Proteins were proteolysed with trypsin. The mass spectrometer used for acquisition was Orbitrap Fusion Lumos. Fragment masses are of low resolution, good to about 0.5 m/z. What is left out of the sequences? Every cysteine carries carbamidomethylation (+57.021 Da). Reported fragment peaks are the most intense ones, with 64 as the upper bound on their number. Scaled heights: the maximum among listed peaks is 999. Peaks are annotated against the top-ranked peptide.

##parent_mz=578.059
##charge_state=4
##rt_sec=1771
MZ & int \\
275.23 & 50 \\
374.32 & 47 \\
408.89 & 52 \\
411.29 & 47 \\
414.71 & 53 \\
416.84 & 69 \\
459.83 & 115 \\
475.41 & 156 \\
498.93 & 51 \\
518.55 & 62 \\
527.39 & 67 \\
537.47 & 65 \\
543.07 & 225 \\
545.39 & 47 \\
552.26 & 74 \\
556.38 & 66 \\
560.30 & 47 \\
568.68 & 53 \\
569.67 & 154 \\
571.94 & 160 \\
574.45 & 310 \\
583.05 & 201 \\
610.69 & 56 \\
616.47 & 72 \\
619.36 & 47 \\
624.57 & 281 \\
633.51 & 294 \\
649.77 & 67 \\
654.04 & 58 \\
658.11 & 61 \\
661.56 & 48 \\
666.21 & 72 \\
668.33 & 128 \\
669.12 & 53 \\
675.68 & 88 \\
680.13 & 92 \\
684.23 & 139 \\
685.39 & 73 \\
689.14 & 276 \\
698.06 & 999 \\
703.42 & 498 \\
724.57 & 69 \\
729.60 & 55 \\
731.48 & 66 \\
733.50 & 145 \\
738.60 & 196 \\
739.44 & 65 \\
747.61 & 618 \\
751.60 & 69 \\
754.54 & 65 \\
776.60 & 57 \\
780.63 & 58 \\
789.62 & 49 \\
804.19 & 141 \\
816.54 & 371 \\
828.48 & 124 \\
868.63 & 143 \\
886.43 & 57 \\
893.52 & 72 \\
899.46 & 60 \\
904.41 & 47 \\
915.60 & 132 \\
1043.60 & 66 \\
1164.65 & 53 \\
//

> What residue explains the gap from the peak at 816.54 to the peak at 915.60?
It works out to 99.06, which fits valine (V) (residue mass 99.07).

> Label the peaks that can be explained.
mz,ion
275.23,y2 +QK
374.32,y3 +V
475.41,y4 +T
574.45,y5 +V
703.42,y6 +E
816.54,y7 +L
408.89,y7(2+)
915.60,y8 +V
1164.65,b10
583.05,b10(2+)
633.51,b11(2+) +T
698.06,b12(2+) +E
747.61,b13(2+) +V
804.19,b14(2+) +L
868.63,b15(2+) +E
556.38,y5-18
731.48,b6-18
624.57,b11-18(2+)
689.14,b12-18(2+)
738.60,b13-18(2+)

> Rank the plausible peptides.
YGFKRPESAQTEVLEVTVQK (very high, 99%)

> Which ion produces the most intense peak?
Assignment for m/z 698.06: b12(2+), i.e. the first 12 residues (YGFKRPESAQTE), charge 2+.

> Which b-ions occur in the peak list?
b10, b11, b12, b13, b14 and b15.